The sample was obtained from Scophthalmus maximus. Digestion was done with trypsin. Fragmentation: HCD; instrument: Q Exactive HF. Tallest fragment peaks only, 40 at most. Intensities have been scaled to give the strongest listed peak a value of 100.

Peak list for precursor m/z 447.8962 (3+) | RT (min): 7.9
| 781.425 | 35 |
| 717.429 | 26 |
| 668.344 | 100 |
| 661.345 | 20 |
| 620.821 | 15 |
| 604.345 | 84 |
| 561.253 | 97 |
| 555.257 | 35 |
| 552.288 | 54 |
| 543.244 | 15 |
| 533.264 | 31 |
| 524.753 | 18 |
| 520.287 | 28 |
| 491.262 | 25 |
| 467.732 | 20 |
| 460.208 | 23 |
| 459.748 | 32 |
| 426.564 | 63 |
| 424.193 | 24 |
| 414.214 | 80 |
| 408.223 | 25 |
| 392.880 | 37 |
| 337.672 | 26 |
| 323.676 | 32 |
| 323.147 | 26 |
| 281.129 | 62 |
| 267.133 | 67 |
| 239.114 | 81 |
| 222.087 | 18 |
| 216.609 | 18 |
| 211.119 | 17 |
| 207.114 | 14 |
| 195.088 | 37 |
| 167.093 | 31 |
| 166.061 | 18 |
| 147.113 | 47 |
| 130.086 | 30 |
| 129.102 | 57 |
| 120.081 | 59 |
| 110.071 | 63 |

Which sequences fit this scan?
{"THGQHILM[Oxidation]NFK": "99%"}

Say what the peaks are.
110.071 [imm H]; 120.081 [imm F]; 129.102 [y1-H2O]; 130.086 [y1-NH3]; 147.113 [y1]; 167.093 [HG-CO internal]; 195.088 [HG internal]; 211.119 [a2]; 239.114 [b2]; 281.129 [b5 2+]; 323.147 [HGQ internal]; 337.672 [b6 2+]; 408.223 [y3]; 414.214 [y10 3+]; 424.193 [b4]; 426.564 [p-CH4SO 3+]; 459.748 [y7 2+]; 460.208 [HGQH internal]; 467.732 [b8 2+]; 491.262 [y4-CH4SO]; 520.287 [y9-CH4SO 2+]; 524.753 [b9 2+]; 543.244 [b5-H2O]; 552.288 [y9 2+]; 555.257 [y4]; 561.253 [b5]; 604.345 [y5-CH4SO]; 620.821 [y10 2+]; 668.344 [y5]; 717.429 [y6-CH4SO]; 781.425 [y6]